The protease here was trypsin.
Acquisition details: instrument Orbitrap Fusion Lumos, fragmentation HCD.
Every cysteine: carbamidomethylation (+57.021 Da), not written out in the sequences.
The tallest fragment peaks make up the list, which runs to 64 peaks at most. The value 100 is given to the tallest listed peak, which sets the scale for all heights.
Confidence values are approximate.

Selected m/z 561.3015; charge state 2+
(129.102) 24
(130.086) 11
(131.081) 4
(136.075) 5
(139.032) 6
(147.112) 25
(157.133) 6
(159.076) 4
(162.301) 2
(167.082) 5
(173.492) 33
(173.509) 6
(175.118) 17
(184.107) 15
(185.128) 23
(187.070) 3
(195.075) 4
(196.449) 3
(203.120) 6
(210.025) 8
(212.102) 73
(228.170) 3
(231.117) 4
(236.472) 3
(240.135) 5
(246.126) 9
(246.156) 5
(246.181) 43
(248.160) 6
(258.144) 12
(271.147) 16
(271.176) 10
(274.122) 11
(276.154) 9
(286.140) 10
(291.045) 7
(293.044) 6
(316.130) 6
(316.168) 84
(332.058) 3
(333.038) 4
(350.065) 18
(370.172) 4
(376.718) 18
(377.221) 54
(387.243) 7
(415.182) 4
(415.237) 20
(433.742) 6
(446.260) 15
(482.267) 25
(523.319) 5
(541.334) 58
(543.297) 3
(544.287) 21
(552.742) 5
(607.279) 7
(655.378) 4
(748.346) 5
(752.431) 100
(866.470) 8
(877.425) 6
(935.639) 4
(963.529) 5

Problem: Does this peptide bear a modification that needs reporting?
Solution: No, nothing to report.

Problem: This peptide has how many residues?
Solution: Residue count: 11.

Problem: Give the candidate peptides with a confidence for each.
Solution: ASPNPNPPVTK - 0.99

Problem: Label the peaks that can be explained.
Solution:
m/z 129.102: y1-H2O
m/z 130.086: y1-NH3
m/z 131.081: a2
m/z 147.112: y1
m/z 159.076: b2
m/z 248.160: y2
m/z 370.172: b4
m/z 376.718: y7++
m/z 433.742: y8++
m/z 482.267: y9++
m/z 523.319: y5-H2O
m/z 541.334: y5
m/z 655.378: y6
m/z 752.431: y7
m/z 866.470: y8
m/z 963.529: y9

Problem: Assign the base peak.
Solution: At m/z 752.431: y7, corresponding to the last 7 residues (PNPPVTK), charge 1+.

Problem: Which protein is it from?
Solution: 3'-5' exoribonuclease HELZ2 (Helz2, E9QAM5), residues 276 to 286.

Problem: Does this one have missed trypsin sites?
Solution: Missed cleavages: none.

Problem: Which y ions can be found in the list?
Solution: y1, y2, y5, y6, y7, y8 and y9.